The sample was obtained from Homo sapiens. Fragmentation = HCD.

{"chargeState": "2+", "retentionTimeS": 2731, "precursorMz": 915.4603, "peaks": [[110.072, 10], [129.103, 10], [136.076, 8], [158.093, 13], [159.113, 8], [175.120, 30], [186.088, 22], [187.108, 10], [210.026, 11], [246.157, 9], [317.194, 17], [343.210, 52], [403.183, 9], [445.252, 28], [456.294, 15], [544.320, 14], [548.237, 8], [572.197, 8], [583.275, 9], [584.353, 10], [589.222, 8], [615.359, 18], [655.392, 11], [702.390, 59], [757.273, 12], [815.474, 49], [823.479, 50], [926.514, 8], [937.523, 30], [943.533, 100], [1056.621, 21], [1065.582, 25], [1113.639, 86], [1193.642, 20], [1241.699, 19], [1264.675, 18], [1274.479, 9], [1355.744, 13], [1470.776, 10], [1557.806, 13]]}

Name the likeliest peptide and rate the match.
NASSDNQGIQLSAVQAAR
Assignment confidence: very high, 99%

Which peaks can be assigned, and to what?
a2+ 158.093, y1+ 175.120, b2+ 186.088, y2+ 246.157, y3+ 317.194, y4+ 445.252, y5+ 544.320, b6-NH3+ 572.197, b6+ 589.222, y6+ 615.359, y7+ 702.390, b8-NH3+ 757.273, y8+ 815.474, y9-NH3+ 926.514, y9+ 943.533, y10+ 1056.621, y11+ 1113.639, y12+ 1241.699, y13+ 1355.744, y14+ 1470.776, y15+ 1557.806

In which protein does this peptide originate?
Importin subunit alpha-3 (KPNA4, O00629), residues 79 to 96.